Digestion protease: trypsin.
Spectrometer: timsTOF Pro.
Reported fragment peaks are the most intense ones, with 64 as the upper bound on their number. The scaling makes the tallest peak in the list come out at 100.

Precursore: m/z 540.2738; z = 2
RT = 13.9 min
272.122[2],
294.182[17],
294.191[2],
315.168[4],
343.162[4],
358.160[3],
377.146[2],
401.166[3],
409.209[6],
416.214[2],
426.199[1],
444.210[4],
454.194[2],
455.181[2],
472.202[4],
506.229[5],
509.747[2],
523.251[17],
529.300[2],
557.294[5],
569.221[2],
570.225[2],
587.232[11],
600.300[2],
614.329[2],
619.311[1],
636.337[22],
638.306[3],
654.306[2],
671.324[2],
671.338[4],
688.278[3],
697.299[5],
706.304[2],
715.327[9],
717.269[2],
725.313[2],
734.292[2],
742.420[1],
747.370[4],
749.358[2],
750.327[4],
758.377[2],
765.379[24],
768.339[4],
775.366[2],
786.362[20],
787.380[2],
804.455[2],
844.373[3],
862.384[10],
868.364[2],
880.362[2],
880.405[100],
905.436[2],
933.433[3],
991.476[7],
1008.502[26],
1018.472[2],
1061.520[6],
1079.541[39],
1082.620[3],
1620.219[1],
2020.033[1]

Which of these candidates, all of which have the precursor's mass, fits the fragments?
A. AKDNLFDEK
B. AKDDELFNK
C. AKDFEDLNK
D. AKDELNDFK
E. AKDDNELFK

The answer is D. Match counts for b and y ions: 5 for A, 5 for B, 6 for C, 13 for D and 7 for E.

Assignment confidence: secure
Marked peaks: y2 at 294.182 | b3 at 315.168 | internal LND at 343.162 | internal DEL at 358.160 | internal NDF at 377.146 | y3 at 409.209 | a4 at 416.214 | b4-H2O at 426.199 | b4 at 444.210 | internal DELN at 472.202 | y4-NH3 at 506.229 | y4 at 523.251 | a5 at 529.300 | b5 at 557.294 | y5-NH3 at 619.311 | y5 at 636.337 | b6-NH3 at 654.306 | b6 at 671.338 | y6-H2O at 747.370 | y6 at 765.379 | b7 at 786.362 | y7 at 880.405 | a8 at 905.436 | b8 at 933.433 | y8-NH3 at 991.476 | y8 at 1008.502 | p at 1079.541